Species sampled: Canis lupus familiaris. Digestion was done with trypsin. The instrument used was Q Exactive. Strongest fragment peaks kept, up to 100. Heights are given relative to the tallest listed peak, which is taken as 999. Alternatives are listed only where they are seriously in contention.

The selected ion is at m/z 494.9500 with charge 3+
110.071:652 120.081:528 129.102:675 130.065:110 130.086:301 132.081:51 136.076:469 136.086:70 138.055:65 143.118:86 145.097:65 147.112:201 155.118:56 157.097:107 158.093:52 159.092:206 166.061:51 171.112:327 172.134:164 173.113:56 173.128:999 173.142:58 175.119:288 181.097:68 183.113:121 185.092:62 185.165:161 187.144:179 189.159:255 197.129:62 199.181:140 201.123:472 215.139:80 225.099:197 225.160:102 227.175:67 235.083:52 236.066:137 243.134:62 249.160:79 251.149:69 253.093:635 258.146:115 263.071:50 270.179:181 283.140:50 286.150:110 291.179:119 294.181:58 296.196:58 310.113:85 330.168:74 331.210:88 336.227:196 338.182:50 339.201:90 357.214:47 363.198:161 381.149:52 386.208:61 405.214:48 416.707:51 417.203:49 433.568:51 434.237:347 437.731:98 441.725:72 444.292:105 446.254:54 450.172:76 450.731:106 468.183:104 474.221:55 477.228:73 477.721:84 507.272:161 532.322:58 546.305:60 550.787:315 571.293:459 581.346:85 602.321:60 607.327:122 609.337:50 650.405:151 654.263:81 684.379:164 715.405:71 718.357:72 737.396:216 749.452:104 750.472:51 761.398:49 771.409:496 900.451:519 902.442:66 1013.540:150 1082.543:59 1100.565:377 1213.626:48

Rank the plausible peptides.
IGVISLESLHASTR, probability 0.90

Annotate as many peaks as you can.
mz,ion
110.07,imm(H)
143.12,a2
158.09,y1-NH3
171.11,b2
175.12,y1
270.18,b3
286.15,y5++
330.17,int SLE
338.18,int SLH
357.21,int GVIS
363.20,y3
386.21,y7++
434.24,y4
441.73,y8-H2O++
450.73,y8++
507.27,y9++
550.79,y10++
571.29,y5
607.33,y11++
684.38,y6
771.41,y7
900.45,y8
1013.54,y9
1100.57,y10